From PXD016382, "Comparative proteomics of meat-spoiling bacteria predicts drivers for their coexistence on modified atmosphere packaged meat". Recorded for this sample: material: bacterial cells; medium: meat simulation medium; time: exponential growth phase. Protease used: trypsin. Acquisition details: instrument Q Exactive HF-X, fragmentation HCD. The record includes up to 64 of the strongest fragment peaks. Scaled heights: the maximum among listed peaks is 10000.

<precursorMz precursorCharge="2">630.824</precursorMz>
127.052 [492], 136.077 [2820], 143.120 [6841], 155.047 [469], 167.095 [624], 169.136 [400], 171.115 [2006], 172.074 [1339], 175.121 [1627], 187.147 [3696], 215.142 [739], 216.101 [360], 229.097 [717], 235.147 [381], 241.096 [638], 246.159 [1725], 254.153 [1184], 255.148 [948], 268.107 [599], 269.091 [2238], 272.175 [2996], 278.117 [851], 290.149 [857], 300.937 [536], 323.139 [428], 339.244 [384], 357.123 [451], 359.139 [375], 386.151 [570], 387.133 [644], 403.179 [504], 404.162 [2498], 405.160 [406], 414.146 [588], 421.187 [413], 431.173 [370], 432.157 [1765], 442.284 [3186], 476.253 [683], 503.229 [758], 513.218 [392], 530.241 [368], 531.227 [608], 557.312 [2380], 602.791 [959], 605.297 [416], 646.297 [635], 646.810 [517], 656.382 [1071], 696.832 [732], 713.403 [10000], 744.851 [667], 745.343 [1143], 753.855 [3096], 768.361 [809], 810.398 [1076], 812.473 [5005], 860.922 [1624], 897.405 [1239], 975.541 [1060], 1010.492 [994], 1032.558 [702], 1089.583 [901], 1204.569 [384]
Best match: GNGGYVGVDGIPR (90%)
Modified residues: none
Bonds covered: 10 of 12
Protein match: 1,4-dihydroxy-2-naphthoyl-CoA synthase (menB, A0A9Q3XV62)
Protein's organism: Leuconostoc gasicomitatum
Precursor neutral mass: 1259.633 Da
Stretches of unproven order: G1-N2, G10-I11
Annotation:
* 136.08 = imm Y
* 143.12 = int GI-CO
* 155.05 = b2-NH3
* 171.12 = int GI
* 172.07 = b2
* 175.12 = y1
* 229.10 = b3
* 255.15 = y2-NH3
* 268.11 = b4-H2O
* 269.09 = b4-NH3
* 272.18 = y2
* 278.12 = int GGY
* 431.17 = b5-H2O
* 432.16 = b5-NH3
* 442.28 = y4
* 530.24 = b6-H2O
* 531.23 = b6-NH3
* 557.31 = y5
* 656.38 = y6
* 713.40 = y7
* 812.47 = y8
* 975.54 = y9
* 1032.56 = y10
* 1089.58 = y11